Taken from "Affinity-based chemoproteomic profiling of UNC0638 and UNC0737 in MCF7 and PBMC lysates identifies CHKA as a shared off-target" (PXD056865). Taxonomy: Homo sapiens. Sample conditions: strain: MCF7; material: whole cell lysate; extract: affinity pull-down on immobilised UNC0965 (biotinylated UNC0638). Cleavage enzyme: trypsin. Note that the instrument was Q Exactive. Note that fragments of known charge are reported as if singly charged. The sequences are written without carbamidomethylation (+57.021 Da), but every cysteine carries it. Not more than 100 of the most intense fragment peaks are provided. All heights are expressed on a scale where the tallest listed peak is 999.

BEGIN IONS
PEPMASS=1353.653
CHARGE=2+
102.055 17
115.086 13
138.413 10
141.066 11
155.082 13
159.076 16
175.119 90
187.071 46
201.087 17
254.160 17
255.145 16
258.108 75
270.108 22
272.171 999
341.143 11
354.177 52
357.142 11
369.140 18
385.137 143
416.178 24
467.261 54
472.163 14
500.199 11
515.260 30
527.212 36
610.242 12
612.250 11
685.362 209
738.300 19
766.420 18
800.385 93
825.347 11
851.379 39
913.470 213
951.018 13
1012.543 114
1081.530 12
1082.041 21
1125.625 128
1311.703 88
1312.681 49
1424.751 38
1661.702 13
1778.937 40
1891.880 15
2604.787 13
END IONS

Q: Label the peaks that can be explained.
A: 175.119 y_1+, 272.171 y_2+, 515.260 y_4+, 685.362 y_6+, 800.385 y_7+, 913.470 y_8+, 1012.543 y_9+, 1125.625 y_10+, 1311.703 y_11+, 201.087 b_2+, 258.108 b_3+, 254.160 y_2-H2O+, 255.145 y_2-NH3+, 369.140 b_4-H2O+, 527.212 b_6-H2O+, 102.055 a_1+, 141.066 internal-AS-H2O, 155.082 internal-PG, 159.076 internal-AS, 187.071 internal-GE, 270.108 internal-PGD, 341.143 internal-DPQ, 354.177 internal-PQQ, 357.142 internal-SPGD, 385.137 internal-PGDD, 467.261 internal-PQQL, 610.242 internal-PGDDPQ, 766.420 internal-PQQLWL

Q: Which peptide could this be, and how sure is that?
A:
* EAGEASPGDDPQQLWLVLDGIQDPR (confidence 99%)

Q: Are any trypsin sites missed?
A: It has none.

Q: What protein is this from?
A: rRNA methyltransferase 1, mitochondrial (MRM1, Q6IN84), residues 133 to 157.

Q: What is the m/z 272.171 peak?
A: m/z 272.171 = y_2+; the last 2 residues (PR), charge 1+.

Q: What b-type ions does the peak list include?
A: b2 and b3.